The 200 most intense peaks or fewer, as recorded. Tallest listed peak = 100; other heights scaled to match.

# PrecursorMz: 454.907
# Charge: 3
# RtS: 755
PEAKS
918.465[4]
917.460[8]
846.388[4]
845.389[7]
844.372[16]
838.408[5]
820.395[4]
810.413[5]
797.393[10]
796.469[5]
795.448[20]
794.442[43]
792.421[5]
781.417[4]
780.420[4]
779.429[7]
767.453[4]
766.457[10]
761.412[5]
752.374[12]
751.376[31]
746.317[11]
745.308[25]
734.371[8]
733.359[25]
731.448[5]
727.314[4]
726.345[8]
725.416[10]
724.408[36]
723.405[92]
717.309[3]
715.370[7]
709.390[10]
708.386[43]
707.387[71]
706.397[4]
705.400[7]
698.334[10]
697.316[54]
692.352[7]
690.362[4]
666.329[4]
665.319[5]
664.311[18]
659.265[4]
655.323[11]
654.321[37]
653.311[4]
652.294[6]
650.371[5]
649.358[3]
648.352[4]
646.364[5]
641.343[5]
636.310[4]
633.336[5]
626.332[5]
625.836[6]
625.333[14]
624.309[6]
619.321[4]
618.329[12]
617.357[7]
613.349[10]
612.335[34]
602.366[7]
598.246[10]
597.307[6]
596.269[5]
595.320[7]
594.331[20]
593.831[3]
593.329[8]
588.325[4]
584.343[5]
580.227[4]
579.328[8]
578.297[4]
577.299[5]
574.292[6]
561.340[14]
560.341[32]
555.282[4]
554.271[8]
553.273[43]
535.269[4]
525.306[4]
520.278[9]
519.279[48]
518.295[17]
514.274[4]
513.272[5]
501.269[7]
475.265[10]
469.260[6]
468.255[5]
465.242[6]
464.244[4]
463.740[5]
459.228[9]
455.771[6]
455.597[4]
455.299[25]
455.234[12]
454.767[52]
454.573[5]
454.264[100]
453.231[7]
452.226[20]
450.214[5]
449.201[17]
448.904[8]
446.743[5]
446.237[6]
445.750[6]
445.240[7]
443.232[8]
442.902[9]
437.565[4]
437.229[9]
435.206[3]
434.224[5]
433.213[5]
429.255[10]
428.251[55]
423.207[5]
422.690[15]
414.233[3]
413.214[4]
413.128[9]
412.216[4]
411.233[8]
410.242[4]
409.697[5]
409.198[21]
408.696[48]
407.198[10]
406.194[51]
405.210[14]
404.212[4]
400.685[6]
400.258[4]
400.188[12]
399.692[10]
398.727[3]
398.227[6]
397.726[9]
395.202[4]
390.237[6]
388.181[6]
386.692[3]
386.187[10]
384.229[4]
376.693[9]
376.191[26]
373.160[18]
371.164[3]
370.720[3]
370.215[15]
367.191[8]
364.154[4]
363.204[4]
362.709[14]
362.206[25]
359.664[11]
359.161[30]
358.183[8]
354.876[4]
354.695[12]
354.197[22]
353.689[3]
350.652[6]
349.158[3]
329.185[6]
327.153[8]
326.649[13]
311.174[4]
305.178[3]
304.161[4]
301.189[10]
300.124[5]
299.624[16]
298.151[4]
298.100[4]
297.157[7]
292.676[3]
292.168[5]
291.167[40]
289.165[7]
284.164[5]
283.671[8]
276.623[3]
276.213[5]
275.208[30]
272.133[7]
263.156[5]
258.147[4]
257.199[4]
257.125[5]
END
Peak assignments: y2 = 289.165 | y3 = 452.226 | y4 = 553.273 | y5 = 654.321 | y6 = 751.376 | y6^2 = 376.191 | y7 = 838.408 | b3 = 329.185 | b4 = 428.251 | b5 = 525.306 | b5^2 = 263.156 | b6 = 612.335 | y2-NH3 = 272.133 | y4-H2O = 535.269 | y5-H2O = 636.310 | y6-H2O = 733.359 | y6-H2O^2 = 367.191 | y7-H2O = 820.395 | y8-H2O = 917.460 | y8-H2O^2 = 459.228 | b3-H2O = 311.174 | b4-H2O = 410.242 | b6-H2O = 594.331 | b8-H2O = 792.421 | a3 = 301.189 | a4 = 400.258 | a6 = 584.343 | p-H2O^3 = 448.904 | internal-VPS = 284.164 | y6^2 13C = 376.693 | b4 13C = 429.255 | y3 13C = 453.231 | y4 13C = 554.271 | y5 13C = 655.323 | y6 13C = 752.374 | y8-H2O 13C = 918.465
Candidate sequences: {"KAEVPSPTTYNR": "99%"}
Modifications: none; Elemental formula: C59H95N17O20; Calculated mass: 1361.6939 Da; Organism: Myxococcus xanthus

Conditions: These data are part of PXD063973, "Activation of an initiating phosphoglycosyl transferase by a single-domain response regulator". In terms of species, the sample is from Myxococcus xanthus DK 1622. Experimental condition: strain: DK1622 background; material: cells. The protein sample was treated with trypsin for digestion. Measured on Orbitrap Exploris 480 (HCD).